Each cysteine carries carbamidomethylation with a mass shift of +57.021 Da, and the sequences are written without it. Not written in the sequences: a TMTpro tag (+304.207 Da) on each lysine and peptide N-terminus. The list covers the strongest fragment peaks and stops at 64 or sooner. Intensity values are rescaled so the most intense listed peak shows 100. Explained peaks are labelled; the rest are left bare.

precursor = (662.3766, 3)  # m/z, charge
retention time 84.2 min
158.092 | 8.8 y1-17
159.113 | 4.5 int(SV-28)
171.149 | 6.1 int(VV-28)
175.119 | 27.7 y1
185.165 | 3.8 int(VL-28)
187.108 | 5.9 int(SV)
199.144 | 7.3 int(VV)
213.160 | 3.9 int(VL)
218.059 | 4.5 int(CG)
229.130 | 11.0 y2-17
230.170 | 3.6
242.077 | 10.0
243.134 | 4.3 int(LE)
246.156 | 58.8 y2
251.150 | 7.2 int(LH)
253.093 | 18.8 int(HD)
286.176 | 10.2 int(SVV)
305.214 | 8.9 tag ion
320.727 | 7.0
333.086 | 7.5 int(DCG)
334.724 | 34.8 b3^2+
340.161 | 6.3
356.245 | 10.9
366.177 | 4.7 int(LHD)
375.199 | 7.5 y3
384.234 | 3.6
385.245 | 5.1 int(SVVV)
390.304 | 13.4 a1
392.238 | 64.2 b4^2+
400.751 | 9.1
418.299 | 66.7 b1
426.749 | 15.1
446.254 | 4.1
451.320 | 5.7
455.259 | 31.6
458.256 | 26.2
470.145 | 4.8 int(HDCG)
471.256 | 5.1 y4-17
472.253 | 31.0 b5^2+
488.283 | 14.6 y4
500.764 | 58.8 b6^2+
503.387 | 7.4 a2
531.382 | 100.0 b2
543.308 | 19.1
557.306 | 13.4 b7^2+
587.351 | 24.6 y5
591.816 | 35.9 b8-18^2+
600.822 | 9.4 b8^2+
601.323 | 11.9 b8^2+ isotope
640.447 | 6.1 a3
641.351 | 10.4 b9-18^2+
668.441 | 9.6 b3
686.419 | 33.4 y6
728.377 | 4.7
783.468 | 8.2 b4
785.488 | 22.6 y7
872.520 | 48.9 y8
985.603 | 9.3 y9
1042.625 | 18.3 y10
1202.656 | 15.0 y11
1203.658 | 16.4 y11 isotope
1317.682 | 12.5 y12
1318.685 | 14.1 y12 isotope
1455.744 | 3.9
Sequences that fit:
1. LLHDCGLSVVVLEAR | near certain
Mass error: -1.0 ppm | Share of listed intensity explained: 85% | Cleavages seen: 14 of 14 | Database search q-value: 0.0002 | Organism: Rattus norvegicus | Observed mass: 1984.108 Da | Order not shown by the fragments: none

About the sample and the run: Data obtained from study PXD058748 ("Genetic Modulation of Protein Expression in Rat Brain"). The biological source of the sample is Rattus norvegicus. Sample details: material: whole brain. The protein sample was treated with trypsin for digestion. MS instrument: Orbitrap Fusion | fragmentation: HCD.